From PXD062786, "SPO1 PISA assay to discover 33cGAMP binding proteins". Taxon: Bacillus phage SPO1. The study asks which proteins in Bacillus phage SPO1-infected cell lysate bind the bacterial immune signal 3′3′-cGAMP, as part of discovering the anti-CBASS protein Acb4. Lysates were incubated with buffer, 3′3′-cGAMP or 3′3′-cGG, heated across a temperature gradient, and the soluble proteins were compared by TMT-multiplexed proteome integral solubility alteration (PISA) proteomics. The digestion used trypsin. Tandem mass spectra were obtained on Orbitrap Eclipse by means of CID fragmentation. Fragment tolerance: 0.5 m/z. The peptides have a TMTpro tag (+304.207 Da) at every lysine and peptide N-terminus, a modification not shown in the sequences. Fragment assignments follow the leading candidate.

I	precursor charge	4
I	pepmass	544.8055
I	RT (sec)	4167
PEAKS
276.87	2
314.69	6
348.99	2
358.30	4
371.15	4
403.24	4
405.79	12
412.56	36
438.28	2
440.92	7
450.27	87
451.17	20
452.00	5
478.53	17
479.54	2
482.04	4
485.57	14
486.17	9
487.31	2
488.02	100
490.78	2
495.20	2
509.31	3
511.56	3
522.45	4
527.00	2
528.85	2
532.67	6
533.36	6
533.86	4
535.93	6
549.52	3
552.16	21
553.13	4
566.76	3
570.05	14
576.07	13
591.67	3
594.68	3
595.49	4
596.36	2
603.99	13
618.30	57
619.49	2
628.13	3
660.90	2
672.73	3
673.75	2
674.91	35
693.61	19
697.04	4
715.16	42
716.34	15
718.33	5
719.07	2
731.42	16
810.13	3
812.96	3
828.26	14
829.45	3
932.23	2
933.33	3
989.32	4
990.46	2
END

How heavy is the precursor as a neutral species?
2175.193 Da, found by subtracting 1.00728 from the m/z and multiplying the difference by 4.

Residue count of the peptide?
Number of residues: 13.

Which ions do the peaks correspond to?
412.56 → b8^3
450.27 → b9^3
485.57 → b6^2
488.02 → b10^3
552.16 → y2
553.13 → y2 iso1
576.07 → b12^3
603.99 → y7^2
618.30 → b8^2
628.13 → b3
674.91 → b9^2
715.16 → y3
716.34 → y3 iso1
718.33 → y9^2
731.42 → b10^2
812.96 → b11^2
828.26 → y4
829.45 → y4 iso1

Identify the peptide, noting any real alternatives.
GEHINDQHIIYTK
ID confidence: almost certain

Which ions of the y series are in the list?
y2, y3, y4, y7 and y9.